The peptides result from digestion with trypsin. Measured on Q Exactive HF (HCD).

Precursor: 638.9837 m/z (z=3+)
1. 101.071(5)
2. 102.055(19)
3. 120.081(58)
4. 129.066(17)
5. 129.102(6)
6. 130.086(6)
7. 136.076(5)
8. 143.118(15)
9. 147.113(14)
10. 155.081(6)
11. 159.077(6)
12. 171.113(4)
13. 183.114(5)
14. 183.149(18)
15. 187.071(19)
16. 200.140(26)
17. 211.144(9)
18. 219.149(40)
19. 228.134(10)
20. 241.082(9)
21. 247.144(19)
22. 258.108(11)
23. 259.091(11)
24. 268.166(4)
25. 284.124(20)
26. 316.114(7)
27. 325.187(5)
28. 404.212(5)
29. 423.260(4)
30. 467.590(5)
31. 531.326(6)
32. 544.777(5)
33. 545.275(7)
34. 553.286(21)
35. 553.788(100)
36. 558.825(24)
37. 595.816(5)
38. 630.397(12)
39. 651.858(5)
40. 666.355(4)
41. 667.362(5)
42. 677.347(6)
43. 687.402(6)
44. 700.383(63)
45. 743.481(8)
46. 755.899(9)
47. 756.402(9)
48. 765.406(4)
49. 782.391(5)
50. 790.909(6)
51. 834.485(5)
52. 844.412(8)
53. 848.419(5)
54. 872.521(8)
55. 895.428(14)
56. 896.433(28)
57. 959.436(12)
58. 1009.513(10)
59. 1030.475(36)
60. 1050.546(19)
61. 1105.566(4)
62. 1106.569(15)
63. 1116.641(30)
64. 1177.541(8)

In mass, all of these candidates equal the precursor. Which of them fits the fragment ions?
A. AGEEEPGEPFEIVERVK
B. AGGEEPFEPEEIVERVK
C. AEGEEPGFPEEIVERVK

Answer: A, AGEEEPGEPFEIVERVK. Number of matched b and y ions: 11 for A, 6 for B and 8 for C.

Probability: 90%
Peak labels: 101.071 (a2), 102.055 (Imm-E), 120.081 (Imm-F), 129.066 (b2), 129.102 (y1-H2O), 130.086 (y1-NH3), 147.113 (y1), 258.108 (b3), 284.124 (internal EPG), 316.114 (internal GEE), 531.326 (y4), 553.286 (y14³⁺), 558.825 (y9²⁺), 630.397 (y5), 651.858 (y11²⁺), 700.383 (y12²⁺), 743.481 (y6), 755.899 (y13-H2O²⁺), 756.402 (y13-H2O²⁺ iso1), 872.521 (y7), 1116.641 (y9)
Likely co-fragmented peptide: VFADYEEYIK, 2+, precursor 638.81. Ions: 247.144 (b2), 423.260 (y3), 844.412 (y6), 959.436 (y7), 1030.475 (y8), 1177.541 (y9)